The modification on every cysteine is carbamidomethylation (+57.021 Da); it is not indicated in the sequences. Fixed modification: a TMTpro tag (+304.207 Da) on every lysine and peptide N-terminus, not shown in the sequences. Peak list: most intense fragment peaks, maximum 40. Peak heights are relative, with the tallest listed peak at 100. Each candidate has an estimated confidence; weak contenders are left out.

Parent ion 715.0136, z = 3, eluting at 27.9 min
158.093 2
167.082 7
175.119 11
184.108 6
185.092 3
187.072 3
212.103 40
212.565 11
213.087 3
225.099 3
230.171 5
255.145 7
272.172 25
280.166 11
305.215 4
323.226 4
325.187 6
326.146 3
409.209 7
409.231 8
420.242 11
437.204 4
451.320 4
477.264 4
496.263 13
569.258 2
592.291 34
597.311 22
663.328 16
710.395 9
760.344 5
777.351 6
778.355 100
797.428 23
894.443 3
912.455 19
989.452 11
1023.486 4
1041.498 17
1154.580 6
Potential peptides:
  DGDADPNLEDSLTSHPR [99%]
Mods: only the fixed ones; Matched intensity: 88%; Protein match: Type II inositol 3,4-bisphosphate 4-phosphatase (Inpp4b, Q9QWG5); Organism: Rattus norvegicus; Precursor neutral mass: 2142.019 Da; Order not fixed by the main ion series: P6-N7
Fragment assignments: y1-NH3 (158.093), y1 (175.119), PN-CO internal (184.108), DP-CO internal (185.092), DA internal (187.072), PN internal (212.103), DP internal (213.087), SH internal (225.099), y2-NH3 (255.145), y2 (272.172), whole tag (305.215), PNL internal (325.187), TSH internal (326.146), y3 (409.231), b1 (420.242), b2 (477.264), y4 (496.263), PNLED internal (569.258), b3 (592.291), y5 (597.311), b4 (663.328), y6 (710.395), b5-H2O (760.344), b5 (778.355), y7 (797.428), y8-H2O (894.443), y8 (912.455), b7 (989.452), y9-H2O (1023.486), y9 (1041.498), y10 (1154.580)

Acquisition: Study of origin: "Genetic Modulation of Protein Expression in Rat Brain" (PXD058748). The specimen is from Rattus norvegicus. Sample details: material: whole brain. Proteins were digested with trypsin. The instrument in this experiment was Orbitrap Fusion; ions were fragmented by HCD.